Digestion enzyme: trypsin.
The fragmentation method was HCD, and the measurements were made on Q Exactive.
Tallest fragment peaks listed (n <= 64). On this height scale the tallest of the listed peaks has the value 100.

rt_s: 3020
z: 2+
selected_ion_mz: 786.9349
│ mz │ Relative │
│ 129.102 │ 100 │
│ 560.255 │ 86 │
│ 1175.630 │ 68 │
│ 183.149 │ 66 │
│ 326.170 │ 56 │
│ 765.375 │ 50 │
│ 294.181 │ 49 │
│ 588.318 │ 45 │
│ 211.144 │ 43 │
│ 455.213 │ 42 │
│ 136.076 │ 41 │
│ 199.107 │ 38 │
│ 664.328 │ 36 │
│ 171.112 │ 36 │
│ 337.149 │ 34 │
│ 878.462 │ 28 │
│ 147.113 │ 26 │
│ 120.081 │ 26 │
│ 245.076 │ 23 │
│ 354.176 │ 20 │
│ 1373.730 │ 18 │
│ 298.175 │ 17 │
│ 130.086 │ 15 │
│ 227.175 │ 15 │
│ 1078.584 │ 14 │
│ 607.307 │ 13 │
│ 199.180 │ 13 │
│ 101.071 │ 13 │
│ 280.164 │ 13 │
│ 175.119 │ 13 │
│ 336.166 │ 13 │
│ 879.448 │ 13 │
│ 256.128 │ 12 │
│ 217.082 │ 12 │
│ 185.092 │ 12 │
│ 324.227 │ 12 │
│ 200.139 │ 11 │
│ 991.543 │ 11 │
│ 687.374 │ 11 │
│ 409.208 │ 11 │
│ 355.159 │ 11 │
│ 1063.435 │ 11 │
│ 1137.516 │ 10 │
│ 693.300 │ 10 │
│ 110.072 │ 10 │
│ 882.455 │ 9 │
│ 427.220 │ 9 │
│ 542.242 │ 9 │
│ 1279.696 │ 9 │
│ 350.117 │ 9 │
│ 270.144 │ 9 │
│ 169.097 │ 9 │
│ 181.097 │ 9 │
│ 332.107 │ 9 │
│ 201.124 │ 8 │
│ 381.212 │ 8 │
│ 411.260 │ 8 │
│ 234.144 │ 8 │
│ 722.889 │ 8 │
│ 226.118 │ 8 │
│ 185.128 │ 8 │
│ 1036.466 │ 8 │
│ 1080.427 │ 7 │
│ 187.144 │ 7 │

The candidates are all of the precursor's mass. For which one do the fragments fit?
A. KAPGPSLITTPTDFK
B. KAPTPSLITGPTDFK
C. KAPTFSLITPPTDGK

It's B: KAPTPSLITGPTDFK. Matching the b and y ions to the spectrum gives 9 for A, 16 for B and 7 for C.

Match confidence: 99%
Fragment matches:
147.113: y1
294.181: y2
409.208: y3
607.307: y5
664.328: y6
765.375: y7
878.462: y8
991.543: y9
1078.584: y10
1175.630: y11
588.318: y11²⁺
1373.730: y13
687.374: y13²⁺
722.889: y14²⁺
200.139: b2
1279.696: b13
129.102: y1-H2O
130.086: y1-NH3
280.164: b3-NH3
381.212: b4-NH3
256.128: int(TGP)
270.144: int(APT)
298.175: int(PSL)
411.260: int(PSLI)
120.081: Imm-F